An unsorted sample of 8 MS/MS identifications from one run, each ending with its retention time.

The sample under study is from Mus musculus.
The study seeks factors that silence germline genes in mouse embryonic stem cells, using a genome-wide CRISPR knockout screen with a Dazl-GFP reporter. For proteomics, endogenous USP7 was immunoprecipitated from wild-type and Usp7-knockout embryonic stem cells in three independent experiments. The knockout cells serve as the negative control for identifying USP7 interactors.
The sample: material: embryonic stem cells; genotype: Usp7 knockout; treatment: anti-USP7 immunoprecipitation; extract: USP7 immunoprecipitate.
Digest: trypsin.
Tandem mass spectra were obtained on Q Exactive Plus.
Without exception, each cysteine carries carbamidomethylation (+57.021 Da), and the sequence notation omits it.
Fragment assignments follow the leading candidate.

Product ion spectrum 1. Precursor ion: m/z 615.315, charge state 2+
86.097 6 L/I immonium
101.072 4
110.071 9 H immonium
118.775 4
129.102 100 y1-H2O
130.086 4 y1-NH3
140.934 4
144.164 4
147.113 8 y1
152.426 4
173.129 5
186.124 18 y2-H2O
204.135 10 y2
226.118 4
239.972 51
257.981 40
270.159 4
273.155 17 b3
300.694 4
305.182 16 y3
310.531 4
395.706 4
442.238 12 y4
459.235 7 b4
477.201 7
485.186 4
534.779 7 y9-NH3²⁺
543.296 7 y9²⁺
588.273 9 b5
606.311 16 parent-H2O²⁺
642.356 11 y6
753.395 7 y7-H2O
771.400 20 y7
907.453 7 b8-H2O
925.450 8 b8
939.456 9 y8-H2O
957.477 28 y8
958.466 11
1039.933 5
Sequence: SGKWESLHTGK
Estimated confidence: very strong, 99%
Eluted at 36.3 min

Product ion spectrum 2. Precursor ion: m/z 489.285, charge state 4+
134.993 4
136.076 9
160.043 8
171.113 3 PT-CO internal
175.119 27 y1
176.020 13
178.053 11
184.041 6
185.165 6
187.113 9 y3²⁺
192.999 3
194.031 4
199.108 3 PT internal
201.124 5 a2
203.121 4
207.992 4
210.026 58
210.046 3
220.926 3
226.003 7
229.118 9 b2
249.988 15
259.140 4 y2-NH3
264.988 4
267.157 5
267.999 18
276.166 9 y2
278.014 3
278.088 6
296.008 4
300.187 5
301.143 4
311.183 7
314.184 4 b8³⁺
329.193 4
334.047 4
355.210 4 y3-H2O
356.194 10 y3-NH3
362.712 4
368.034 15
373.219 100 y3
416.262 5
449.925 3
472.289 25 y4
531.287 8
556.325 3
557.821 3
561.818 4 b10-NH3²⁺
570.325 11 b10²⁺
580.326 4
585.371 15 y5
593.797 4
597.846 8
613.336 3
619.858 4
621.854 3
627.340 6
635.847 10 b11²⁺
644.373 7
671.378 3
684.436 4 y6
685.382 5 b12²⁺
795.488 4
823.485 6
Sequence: LDLKKDNIQAMVIVPTR
Estimated confidence: very strong, 99%
Eluted at 105.5 min

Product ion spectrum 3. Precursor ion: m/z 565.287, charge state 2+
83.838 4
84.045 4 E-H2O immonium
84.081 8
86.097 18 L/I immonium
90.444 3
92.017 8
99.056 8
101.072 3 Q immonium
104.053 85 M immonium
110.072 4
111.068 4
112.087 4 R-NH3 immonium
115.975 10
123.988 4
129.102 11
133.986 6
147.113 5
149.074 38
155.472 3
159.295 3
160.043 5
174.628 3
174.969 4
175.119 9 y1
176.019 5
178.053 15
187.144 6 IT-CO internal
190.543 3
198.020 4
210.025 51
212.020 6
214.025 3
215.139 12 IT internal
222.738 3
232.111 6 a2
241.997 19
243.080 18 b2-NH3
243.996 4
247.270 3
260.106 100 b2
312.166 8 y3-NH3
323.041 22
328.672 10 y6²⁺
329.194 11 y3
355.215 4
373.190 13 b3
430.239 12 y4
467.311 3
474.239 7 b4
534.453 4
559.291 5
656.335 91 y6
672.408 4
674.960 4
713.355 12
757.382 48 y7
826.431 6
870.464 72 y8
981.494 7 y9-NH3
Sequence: MQITPETPGR
Estimated confidence: very strong, 99%
Eluted at 64.2 min

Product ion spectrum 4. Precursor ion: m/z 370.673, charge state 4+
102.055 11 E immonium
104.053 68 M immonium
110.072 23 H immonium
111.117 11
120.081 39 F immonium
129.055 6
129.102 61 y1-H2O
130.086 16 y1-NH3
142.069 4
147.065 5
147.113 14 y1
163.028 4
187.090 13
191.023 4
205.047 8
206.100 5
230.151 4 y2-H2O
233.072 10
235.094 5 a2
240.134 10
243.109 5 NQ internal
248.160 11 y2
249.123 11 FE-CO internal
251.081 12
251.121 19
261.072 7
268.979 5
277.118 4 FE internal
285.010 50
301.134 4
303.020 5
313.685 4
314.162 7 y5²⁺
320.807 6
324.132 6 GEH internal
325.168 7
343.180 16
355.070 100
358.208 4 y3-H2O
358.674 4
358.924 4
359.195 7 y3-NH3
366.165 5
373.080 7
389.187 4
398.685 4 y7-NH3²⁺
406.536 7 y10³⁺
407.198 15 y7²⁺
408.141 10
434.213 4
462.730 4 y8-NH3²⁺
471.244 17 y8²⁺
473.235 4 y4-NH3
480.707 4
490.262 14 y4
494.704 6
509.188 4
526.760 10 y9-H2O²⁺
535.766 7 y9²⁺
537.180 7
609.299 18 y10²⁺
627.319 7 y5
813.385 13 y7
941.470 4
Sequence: MMFEKGEHNQTK
Estimated confidence: very strong, 99%
Eluted at 32.0 min

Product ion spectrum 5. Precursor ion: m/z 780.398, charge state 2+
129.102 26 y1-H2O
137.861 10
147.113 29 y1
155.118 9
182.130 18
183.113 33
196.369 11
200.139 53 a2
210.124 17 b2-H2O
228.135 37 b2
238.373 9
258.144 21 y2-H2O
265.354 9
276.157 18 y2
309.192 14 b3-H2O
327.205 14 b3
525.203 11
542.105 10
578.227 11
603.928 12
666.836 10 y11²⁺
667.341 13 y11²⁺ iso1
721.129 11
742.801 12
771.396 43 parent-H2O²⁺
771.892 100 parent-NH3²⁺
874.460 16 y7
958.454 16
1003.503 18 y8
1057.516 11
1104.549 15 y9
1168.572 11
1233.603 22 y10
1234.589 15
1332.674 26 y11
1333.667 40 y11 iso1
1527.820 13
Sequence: QVVETEQNKEVEK
Estimated confidence: very strong, 99%
Eluted at 30.9 min

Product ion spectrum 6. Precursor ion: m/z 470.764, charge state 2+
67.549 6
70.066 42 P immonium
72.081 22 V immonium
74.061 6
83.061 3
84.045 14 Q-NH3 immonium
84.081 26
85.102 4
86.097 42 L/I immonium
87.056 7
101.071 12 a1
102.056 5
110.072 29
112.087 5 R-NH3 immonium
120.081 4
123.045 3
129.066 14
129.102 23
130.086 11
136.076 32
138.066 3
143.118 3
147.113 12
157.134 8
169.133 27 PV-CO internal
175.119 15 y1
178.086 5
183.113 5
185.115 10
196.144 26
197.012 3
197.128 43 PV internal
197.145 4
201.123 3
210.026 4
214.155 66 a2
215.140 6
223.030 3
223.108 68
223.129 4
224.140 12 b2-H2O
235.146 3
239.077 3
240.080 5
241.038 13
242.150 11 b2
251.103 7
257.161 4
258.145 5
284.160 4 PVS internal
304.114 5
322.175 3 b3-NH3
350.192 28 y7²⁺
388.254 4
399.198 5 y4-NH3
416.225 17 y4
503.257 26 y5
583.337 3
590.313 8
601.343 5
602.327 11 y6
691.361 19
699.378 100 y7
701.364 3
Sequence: QIPVSPGSR
Estimated confidence: very strong, 99%
Eluted at 44.3 min

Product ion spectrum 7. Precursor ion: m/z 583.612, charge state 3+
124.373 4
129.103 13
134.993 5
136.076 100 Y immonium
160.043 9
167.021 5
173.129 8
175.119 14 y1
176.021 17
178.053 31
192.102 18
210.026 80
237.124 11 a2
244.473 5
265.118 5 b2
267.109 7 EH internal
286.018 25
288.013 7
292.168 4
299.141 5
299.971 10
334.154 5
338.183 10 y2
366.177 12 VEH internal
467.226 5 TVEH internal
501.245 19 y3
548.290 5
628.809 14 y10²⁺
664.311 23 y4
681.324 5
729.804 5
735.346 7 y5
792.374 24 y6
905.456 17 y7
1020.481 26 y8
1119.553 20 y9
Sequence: YTVEHVDLGAYYYR
Estimated confidence: very strong, 99%
Eluted at 107.5 min

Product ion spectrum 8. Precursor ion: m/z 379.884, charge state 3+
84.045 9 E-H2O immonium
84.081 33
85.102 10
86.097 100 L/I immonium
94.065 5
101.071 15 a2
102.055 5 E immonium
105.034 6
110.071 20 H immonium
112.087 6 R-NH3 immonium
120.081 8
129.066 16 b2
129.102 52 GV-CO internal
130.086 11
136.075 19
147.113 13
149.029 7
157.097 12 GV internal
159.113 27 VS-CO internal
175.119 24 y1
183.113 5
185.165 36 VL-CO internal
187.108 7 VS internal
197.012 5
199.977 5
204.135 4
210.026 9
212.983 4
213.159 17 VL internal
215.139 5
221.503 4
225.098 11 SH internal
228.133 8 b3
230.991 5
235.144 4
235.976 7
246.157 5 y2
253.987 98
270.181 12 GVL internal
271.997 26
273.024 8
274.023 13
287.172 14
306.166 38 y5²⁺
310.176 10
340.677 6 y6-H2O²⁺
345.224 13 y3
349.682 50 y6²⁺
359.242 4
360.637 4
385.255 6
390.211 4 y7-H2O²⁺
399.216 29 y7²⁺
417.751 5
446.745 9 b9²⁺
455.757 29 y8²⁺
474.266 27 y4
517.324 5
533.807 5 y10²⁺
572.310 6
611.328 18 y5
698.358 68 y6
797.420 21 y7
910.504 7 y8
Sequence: AGVLVSHEVAR
Estimated confidence: very strong, 99%
Eluted at 45.4 min